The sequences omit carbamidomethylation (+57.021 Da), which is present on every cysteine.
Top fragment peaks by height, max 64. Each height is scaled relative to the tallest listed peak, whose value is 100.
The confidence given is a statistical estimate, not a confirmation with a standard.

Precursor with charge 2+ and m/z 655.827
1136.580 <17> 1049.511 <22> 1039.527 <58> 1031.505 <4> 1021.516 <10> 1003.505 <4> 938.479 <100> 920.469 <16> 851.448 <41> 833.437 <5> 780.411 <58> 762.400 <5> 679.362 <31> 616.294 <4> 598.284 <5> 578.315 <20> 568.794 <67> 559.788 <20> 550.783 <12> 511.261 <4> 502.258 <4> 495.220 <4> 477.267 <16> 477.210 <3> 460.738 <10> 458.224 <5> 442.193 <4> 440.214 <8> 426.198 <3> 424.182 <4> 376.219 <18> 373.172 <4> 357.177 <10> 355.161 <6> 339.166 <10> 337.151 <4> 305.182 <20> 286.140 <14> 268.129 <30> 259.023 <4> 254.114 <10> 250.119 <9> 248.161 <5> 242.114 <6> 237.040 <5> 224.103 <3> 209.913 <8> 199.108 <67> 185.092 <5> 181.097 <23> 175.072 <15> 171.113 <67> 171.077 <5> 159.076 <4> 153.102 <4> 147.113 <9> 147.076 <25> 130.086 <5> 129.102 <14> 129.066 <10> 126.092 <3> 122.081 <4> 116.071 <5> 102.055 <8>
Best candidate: SSPTSATTTTAGTK, 0.99
Monoisotopic mass: 1309.6361 Da
Intensity explained: 84%
Neutral mass: 1309.639 Da
Residues whose order the peaks leave open: none
Interpreted peaks:
1136.580 <17>(y12) 1049.511 <22>(unknown) 1039.527 <58>(y11) 1031.505 <4>(unknown) 1021.516 <10>(y11-H2O) 1003.505 <4>(unknown) 938.479 <100>(y10) 920.469 <16>(y10-H2O) 851.448 <41>(y9) 833.437 <5>(y9-H2O) 780.411 <58>(y8) 762.400 <5>(y8-H2O) 679.362 <31>(y7) 616.294 <4>(unknown) 598.284 <5>(unknown) 578.315 <20>(y6) 568.794 <67>(y12^2) 559.788 <20>(y12-H2O^2) 550.783 <12>(unknown) 511.261 <4>(y11-H2O^2) 502.258 <4>(unknown) 495.220 <4>(unknown) 477.267 <16>(y5) 477.210 <3>(unknown) 460.738 <10>(y10-H2O^2) 458.224 <5>(int PTSAT) 442.193 <4>(b5-H2O) 440.214 <8>(unknown) 426.198 <3>(unknown) 424.182 <4>(unknown) 376.219 <18>(y4) 373.172 <4>(b4) 357.177 <10>(int PTSA) 355.161 <6>(b4-H2O) 339.166 <10>(unknown) 337.151 <4>(unknown) 305.182 <20>(y3) 286.140 <14>(int SPT) 268.129 <30>(int SPT-H2O) 259.023 <4>(unknown) 254.114 <10>(b3-H2O) 250.119 <9>(unknown) 248.161 <5>(y2) 242.114 <6>(unknown) 237.040 <5>(unknown) 224.103 <3>(unknown) 209.913 <8>(unknown) 199.108 <67>(int PT) 185.092 <5>(int SP) 181.097 <23>(int PT-H2O) 175.072 <15>(b2) 171.113 <67>(int PT-CO) 171.077 <5>(unknown) 159.076 <4>(int SA) 153.102 <4>(unknown) 147.113 <9>(y1) 147.076 <25>(a2) 130.086 <5>(y1-NH3) 129.102 <14>(y1-H2O) 129.066 <10>(int AG) 126.092 <3>(unknown) 122.081 <4>(unknown) 116.071 <5>(unknown) 102.055 <8>(unknown)

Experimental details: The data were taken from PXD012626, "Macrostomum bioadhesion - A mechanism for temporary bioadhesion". Species: Macrostomum lignano. The study identifies the proteins behind temporary adhesion in the flatworm Macrostomum lignano. Adhesive footprints from intact and tail-amputated worms, deglycosylated tail tissue, and lectin PNA pull-downs with blocked-lectin controls were analysed by LC-MS/MS after digestion with different proteases. Experimental condition: strain: DV1. Proteins were subjected to digestion with trypsin. How were the spectra acquired? On Q Exactive, using HCD.